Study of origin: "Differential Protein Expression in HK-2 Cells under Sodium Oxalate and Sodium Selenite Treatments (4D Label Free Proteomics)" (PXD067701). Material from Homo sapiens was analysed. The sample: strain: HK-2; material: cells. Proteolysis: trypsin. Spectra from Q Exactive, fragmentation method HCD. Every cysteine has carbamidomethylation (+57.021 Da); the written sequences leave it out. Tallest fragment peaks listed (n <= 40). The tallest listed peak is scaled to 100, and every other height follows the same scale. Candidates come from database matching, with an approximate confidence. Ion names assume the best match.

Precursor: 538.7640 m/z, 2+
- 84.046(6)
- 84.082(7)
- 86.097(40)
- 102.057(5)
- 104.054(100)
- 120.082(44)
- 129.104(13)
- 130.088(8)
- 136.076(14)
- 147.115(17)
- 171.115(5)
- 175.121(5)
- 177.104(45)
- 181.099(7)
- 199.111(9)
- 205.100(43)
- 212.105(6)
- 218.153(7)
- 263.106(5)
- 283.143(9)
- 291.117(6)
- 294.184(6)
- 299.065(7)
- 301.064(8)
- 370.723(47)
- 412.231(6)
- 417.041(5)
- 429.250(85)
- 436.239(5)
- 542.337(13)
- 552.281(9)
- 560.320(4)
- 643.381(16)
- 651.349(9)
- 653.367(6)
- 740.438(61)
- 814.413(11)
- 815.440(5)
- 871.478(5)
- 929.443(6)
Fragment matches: 175.121 = y1 +R, 552.281 = y4 +EFT, 651.349 = y5 +V, 814.413 = y6 +Y, 929.443 = y7 +D, 263.106 = b2 +FD, 84.046 = imm. E-H2O, 102.057 = imm. E, 120.082 = imm. F, 136.076 = imm. Y
Putative IDs:
1. FDYVEFTR 0.85
Matched intensity: 16%
Cleavages seen: 5 of 7
Protein match: Spectrin alpha chain, non-erythrocytic 1 (SPTAN1, Q13813)
Protein positions: 2460-2467
Taxon: Homo sapiens
Measured neutral mass: 1075.513 Da
Peptide ends: one end was not made by the enzyme
Residues whose order the peaks leave open: E5-T7